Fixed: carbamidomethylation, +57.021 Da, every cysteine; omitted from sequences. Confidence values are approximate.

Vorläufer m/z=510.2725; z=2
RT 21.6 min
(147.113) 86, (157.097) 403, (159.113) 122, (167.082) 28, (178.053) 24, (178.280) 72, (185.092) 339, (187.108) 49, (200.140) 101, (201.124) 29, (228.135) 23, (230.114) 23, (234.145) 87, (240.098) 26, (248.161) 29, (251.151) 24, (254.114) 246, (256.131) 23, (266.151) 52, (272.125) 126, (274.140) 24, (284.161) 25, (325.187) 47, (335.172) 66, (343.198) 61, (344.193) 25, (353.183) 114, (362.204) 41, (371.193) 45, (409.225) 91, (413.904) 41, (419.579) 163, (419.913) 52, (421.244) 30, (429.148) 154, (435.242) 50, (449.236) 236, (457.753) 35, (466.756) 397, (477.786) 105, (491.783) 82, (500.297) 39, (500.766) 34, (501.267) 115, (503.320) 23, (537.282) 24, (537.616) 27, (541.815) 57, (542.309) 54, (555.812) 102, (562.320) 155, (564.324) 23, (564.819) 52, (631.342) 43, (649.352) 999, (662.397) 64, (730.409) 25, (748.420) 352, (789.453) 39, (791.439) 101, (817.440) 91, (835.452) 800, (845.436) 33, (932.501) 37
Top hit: SPSVSLSQSK, high
Formula: C42H74N12O17
Monoisotopic mass: 1018.5295 Da
Error: +0.9 ppm
Share of listed intensity explained: 75%
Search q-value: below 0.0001
Protein's organism: Homo sapiens
Precursor neutral mass: 1018.530 Da
Order not fixed by the main ion series: none
Ions assigned:
m/z 147.113: y1+
m/z 157.097: a2+
m/z 159.113: SV-CO internal
m/z 167.082: b2-H2O+
m/z 185.092: b2+
m/z 187.108: SV internal
m/z 201.124: SL internal
m/z 234.145: y2+
m/z 254.114: b3-H2O+
m/z 256.131: SVS-H2O internal
m/z 266.151: PSV-H2O internal
m/z 272.125: b3+
m/z 274.140: SVS internal
m/z 284.161: PSV internal
m/z 343.198: a4+
m/z 344.193: y3-H2O+
m/z 353.183: b4-H2O+
m/z 362.204: y3+
m/z 371.193: b4+
m/z 409.225: y8-H2O++
m/z 449.236: y4+
m/z 457.753: y9-H2O++
m/z 466.756: y9++
m/z 501.267: p-H2O++
m/z 562.320: y5+
m/z 631.342: y6-H2O+
m/z 649.352: y6+
m/z 730.409: y7-H2O+
m/z 748.420: y7+
m/z 817.440: y8-H2O+
m/z 835.452: y8+
m/z 932.501: y9+

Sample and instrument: The study's record names Homo sapiens and Mus musculus. Recorded for this sample: genotype: JMJD5 wild type. The peptides come from proteins digested with trypsin. The peptide ions were fragmented by HCD; the mass spectrometer was Orbitrap Fusion Lumos.